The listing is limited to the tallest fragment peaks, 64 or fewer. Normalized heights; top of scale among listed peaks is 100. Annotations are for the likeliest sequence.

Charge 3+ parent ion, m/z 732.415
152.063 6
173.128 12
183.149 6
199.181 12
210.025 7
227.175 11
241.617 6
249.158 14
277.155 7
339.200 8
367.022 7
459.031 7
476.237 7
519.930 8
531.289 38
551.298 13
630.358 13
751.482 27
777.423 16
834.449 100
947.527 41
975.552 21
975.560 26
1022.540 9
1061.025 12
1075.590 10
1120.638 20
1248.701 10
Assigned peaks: 834.45 (y8) | 947.53 (y9) | 531.29 (y5) | 751.48 (b7) | 975.55 (b19^2) | 1120.64 (b11) | 777.42 (y7) | 630.36 (y6) | 199.18 (a2) | 227.18 (b2) | 1075.59 (y10) | 1248.70 (b12)
Peptide: LLTARPVPNSAQLGFVGEVAR
P(correct): 0.90
Modifications: none; Elemental formula: C98H163N29O28; Explained intensity: 68%; Cleavages seen: 9 of 20; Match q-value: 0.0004; Measured neutral mass: 2194.223 Da; Stretches of unproven order: T3-V7, P8-A11, G17-V19, A20-R21

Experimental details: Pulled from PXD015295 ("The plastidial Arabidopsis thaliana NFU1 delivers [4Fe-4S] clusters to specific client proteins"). Sample source (organism): Arabidopsis thaliana. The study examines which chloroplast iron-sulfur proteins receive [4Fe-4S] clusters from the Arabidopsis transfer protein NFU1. The sample: material: seedlings; time: 14 days; extract: anti-GFP co-immunoprecipitate. For digestion, trypsin was used. The instrument used was Q Exactive. The software merged each recognised isotope cluster into one peak at charge 1.